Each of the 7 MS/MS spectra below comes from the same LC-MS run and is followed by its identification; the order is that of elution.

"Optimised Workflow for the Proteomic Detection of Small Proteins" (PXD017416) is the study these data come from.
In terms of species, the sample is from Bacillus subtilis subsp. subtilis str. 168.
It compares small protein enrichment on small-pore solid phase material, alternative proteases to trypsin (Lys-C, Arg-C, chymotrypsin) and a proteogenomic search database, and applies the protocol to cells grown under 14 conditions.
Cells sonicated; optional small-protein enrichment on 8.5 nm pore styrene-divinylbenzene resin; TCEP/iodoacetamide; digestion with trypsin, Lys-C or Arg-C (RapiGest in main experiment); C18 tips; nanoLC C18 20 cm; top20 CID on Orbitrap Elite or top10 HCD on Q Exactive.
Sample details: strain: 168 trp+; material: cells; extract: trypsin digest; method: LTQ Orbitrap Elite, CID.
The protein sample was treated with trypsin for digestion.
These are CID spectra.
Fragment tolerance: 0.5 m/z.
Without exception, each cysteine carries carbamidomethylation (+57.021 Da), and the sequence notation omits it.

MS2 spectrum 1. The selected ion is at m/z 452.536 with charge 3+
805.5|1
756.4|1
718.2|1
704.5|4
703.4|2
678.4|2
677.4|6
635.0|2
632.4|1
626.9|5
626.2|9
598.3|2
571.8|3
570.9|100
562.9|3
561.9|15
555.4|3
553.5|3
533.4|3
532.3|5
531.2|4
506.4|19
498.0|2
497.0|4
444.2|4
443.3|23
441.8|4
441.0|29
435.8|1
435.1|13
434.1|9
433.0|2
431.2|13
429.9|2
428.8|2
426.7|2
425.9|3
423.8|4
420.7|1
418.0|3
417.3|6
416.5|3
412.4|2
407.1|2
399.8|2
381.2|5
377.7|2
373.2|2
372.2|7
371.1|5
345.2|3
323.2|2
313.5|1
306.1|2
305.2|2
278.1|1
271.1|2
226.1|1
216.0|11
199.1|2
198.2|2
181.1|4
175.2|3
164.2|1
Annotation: y_1 (175.2), y_4 (555.4), y_5 (626.2), y_6++ (377.7), y_8++ (506.4), y_9++ (570.9), b_2 (216.0), b_3 (345.2), y_9-H2O++ (561.9), b_2-NH3 (199.1)
Suggested sequence: SQEEQQAENHR
Match confidence: 0.99
Not ruled out: n/a
Modified residues: none
Intensity explained: 43%
Observed mass: 1354.586 Da
Residues whose order the peaks leave open: S1-Q2, E4-Q5, E8-H10

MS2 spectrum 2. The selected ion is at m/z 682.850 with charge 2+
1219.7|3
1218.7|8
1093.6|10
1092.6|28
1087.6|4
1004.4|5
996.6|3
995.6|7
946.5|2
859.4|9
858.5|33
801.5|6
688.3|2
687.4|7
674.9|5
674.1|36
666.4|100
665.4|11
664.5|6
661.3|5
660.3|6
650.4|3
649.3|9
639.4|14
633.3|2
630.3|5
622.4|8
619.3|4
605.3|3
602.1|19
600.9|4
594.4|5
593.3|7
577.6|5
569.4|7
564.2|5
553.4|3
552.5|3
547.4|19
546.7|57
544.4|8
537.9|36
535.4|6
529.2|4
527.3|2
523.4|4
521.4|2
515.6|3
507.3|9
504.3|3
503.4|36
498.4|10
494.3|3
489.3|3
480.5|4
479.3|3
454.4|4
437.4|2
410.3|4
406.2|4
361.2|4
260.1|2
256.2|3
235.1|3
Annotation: y_2 (260.1), y_3 (361.2), y_7 (687.4), y_8 (801.5), y_9 (858.5), y_10 (995.6), y_10++ (498.4), y_11 (1092.6), y_11++ (546.7), y_13++ (639.4), b_5 (507.3), b_6 (564.2), b_11 (1004.4), b_13 (1218.7), y_11-H2O++ (537.9), y_12-H2O++ (602.1), b_3-NH3 (256.2), b_7-H2O (660.3), b_12-H2O (1087.6), b_12-H2O++ (544.4), a_5 (479.3), p-H2O++ (674.1), y_7 isotope (688.3), y_9 isotope (859.4), y_10 isotope (996.6), y_11 isotope (1093.6), b_13 isotope (1219.7)
Suggested sequence: SGQPHGNPGTATLK
Match confidence: 0.99
Not ruled out: n/a
Modified residues: none
Intensity explained: 53%
Observed mass: 1363.685 Da
Residues whose order the peaks leave open: G2-Q3, P8-A11

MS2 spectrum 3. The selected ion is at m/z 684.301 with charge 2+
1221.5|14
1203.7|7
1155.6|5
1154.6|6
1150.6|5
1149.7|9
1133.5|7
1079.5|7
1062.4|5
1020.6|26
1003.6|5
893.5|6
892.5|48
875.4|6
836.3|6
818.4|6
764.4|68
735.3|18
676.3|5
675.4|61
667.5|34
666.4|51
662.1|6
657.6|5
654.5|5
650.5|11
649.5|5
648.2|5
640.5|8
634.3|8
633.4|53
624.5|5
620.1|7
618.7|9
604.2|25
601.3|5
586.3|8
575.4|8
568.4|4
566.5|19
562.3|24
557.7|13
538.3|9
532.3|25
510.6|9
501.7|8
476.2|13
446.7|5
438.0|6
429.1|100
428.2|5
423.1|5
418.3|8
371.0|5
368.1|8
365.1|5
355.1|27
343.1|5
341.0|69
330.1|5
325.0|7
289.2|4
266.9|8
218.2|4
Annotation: y_2 (218.2), y_3 (289.2), y_4 (418.3), y_5 (532.3), y_6 (633.4), y_7 (764.4), y_8 (892.5), y_9 (1020.6), y_10 (1149.7), y_10++ (575.4), y_11++ (618.7), b_4 (476.2), b_5 (604.2), b_6 (735.3), b_7 (836.3), b_9 (1079.5), b_11 (1221.5), y_8-NH3 (875.4), y_10-H2O++ (566.5), b_3-H2O (330.1), b_5-H2O (586.3), b_7-H2O (818.4), b_9-NH3 (1062.4), b_10-NH3 (1133.5), p-H2O++ (675.4), y_6 isotope (634.3), y_8 isotope (893.5)
Suggested sequence: MSEQQMTNEAAK
Match confidence: 0.99
Not ruled out: n/a
Modified residues: none
Intensity explained: 49%
Observed mass: 1366.587 Da
Residues whose order the peaks leave open: none

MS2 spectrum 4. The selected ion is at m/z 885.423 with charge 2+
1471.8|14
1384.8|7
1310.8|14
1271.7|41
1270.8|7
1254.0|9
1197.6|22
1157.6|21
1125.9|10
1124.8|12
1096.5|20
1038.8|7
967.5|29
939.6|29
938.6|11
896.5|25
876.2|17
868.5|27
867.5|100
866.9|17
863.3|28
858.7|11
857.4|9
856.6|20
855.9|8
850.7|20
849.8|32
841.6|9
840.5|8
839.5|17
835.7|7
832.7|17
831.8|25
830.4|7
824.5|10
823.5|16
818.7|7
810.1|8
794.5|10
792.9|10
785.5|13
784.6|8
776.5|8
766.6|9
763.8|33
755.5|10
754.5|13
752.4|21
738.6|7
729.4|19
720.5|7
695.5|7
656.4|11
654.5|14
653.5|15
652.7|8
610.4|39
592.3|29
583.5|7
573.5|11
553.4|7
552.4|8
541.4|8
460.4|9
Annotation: y_7 (695.5), y_8 (752.4), y_9 (839.5), y_10 (896.5), y_11 (967.5), y_12 (1096.5), y_13 (1197.6), y_14 (1310.8), b_5 (460.4), b_6 (573.5), b_8-H2O (785.5), b_9-H2O (856.6), y_9 isotope (840.5)
Suggested sequence: IGAFALTEAGSGSDAGSMK
Match confidence: 0.90
Not ruled out: n/a
Modified residues: none
Intensity explained: 21%
Observed mass: 1768.831 Da
Residues whose order the peaks leave open: I1-A5, S13-K19

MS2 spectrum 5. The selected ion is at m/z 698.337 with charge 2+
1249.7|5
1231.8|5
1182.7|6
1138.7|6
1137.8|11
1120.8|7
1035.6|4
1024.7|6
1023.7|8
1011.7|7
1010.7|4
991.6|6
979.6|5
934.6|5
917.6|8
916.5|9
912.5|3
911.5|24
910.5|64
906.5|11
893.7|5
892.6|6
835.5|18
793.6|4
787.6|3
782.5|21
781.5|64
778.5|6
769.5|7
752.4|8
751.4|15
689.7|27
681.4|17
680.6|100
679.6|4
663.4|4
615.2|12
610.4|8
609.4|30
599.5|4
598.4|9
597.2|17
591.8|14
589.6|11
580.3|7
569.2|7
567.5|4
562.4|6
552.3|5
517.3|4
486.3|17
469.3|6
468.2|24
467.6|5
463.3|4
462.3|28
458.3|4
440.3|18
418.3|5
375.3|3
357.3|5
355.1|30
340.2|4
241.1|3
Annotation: y_3 (375.3), y_4 (462.3), y_5 (609.4), y_6 (680.6), y_7 (781.5), y_8 (910.5), y_9 (1023.7), y_10 (1137.8), b_4 (486.3), b_8 (934.6), y_3-H2O (357.3), y_6-NH3 (663.4), y_8-H2O (892.6), b_2-H2O (241.1), b_3-H2O (355.1), b_4-H2O (468.2), b_5-H2O (597.2), b_7-H2O (769.5), b_8-H2O (916.5), a_4 (458.3), a_8 (906.5), p-H2O++ (689.7), y_4 isotope (463.3), y_5 isotope (610.4), y_6 isotope (681.4), y_7 isotope (782.5), y_8 isotope (911.5), y_9 isotope (1024.7), y_10 isotope (1138.7)
Suggested sequence: EENLETAFSEVK
Match confidence: 0.99
Not ruled out: n/a
Modified residues: none
Intensity explained: 70%
Observed mass: 1394.659 Da
Residues whose order the peaks leave open: E10-K12

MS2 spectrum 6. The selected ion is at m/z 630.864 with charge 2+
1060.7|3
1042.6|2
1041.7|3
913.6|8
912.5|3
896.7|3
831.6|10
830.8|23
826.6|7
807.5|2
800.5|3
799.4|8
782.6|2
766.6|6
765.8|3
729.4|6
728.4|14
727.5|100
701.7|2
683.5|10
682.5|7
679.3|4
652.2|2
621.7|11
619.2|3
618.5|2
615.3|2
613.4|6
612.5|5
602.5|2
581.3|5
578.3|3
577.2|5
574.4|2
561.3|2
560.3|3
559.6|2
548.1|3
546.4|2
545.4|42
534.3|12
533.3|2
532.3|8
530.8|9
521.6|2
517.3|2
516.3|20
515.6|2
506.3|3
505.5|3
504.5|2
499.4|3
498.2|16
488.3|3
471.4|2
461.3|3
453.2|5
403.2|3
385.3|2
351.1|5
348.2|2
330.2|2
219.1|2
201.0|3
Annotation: y_6 (727.5), y_7 (826.6), y_8 (913.6), y_9 (1060.7), y_9++ (530.8), b_2 (201.0), b_3 (348.2), b_5 (534.3), y_5-H2O (612.5), b_3-H2O (330.2), b_5-H2O (516.3), p-H2O++ (621.7), y_6 isotope (728.4)
Suggested sequence: LSFSVPIEQIK
Match confidence: 0.99
Not ruled out: n/a
Modified residues: none
Intensity explained: 44%
Observed mass: 1259.713 Da
Residues whose order the peaks leave open: L1-S2, P6-K11

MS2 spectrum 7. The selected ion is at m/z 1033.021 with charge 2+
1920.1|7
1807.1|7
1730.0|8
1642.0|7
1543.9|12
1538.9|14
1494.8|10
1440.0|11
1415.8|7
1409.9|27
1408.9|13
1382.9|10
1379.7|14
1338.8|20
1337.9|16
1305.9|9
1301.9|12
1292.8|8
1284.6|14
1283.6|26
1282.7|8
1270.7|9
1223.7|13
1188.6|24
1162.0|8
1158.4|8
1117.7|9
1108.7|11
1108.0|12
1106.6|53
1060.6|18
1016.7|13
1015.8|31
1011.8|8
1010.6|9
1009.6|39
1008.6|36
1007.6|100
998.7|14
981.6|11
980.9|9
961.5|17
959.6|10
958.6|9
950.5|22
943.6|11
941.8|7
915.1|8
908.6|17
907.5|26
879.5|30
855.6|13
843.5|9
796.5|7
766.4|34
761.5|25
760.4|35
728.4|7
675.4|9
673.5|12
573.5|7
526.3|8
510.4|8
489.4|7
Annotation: y_4 (489.4), y_6 (673.5), y_7 (760.4), y_8 (907.5), y_9 (1008.6), y_12 (1337.9), y_13 (1408.9), b_7 (728.4), b_8 (843.5), b_9 (958.6), b_11 (1158.4), b_12 (1305.9), b_5-H2O (510.4), y_8 isotope (908.6)
Suggested sequence: VDLSLEADDVTFSLANDIK
Match confidence: 0.90
Not ruled out: n/a
Modified residues: none
Intensity explained: 21%
Observed mass: 2064.027 Da
Residues whose order the peaks leave open: V1-E6, L14-A15, N16-K19